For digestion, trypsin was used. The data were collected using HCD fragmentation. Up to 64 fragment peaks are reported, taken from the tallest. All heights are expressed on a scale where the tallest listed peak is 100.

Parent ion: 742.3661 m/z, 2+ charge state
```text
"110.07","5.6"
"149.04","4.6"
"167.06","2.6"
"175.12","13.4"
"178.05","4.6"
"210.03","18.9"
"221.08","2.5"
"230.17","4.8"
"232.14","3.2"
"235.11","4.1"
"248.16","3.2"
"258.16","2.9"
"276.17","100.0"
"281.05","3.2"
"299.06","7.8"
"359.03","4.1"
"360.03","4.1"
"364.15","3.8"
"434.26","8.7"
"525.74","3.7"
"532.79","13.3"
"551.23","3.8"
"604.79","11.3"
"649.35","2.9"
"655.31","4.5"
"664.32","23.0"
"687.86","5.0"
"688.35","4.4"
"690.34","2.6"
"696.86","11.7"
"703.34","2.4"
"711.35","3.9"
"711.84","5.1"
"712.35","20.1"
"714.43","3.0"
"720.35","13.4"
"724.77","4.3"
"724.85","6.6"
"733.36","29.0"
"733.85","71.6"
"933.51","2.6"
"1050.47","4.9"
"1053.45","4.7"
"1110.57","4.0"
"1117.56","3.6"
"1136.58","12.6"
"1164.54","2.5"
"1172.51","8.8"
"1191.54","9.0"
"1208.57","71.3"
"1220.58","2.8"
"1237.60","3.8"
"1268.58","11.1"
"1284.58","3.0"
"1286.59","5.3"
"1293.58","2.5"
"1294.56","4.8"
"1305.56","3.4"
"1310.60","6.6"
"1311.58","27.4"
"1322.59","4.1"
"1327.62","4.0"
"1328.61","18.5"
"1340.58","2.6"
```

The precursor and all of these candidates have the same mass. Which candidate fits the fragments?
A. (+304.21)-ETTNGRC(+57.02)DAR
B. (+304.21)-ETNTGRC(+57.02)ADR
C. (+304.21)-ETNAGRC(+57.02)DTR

It is C, (+304.21)-ETNAGRC(+57.02)DTR.

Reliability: confident, 98%
Explained peaks:
175.12 y1
258.16 y2-H2O
276.17 y2
434.26 b1
525.74 y9²⁺
551.23 y4
604.79 b8²⁺
649.35 b3
655.31 b9²⁺
733.36 precursor-H2O²⁺
733.85 precursor-NH3²⁺
933.51 b6
1050.47 y9
1191.54 b8-NH3
1208.57 b8